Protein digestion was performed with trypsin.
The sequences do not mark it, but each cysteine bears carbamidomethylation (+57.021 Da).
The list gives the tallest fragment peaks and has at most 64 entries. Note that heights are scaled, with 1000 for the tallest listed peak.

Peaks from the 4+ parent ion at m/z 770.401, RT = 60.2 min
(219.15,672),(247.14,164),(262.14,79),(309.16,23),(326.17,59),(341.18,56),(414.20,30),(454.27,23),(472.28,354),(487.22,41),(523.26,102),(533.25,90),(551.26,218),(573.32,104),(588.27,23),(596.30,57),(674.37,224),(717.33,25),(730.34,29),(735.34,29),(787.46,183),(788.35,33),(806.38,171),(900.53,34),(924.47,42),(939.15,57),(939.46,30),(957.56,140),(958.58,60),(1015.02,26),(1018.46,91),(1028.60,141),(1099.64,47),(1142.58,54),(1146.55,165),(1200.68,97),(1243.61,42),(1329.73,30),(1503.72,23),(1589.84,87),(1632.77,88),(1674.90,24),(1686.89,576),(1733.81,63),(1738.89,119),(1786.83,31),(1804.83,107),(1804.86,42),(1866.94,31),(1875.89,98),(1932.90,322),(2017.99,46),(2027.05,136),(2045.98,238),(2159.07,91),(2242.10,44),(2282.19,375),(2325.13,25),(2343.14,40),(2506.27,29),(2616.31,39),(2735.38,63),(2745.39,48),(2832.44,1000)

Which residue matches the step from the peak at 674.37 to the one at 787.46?
The gap comes to 113.09. The residue that fits is leucine or isoleucine (L/I), residue mass 113.08.

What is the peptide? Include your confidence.
* FVPTQSHPSAPDKPPYETAAGLLTTPLDK (0.99)

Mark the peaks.
219.15  a2
247.14  b2
262.14  y2
326.17  internal PLD
341.18  internal PDK
414.20  internal PTQS
454.27  y4-H2O
472.28  y4
487.22  internal PPYE
551.26  internal PTQSH
573.32  y5
588.27  internal PPYET
596.30  internal PSAPDK
674.37  y6
787.46  y7
957.56  y9
1028.60  y10
1099.64  y11
1200.68  y12
1329.73  y13
1589.84  y15
1686.89  y16
2027.05  y19
2282.19  y22
2506.27  b24
2616.31  y25-H2O
2735.38  y26
2832.44  y27

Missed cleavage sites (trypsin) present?
No site was missed.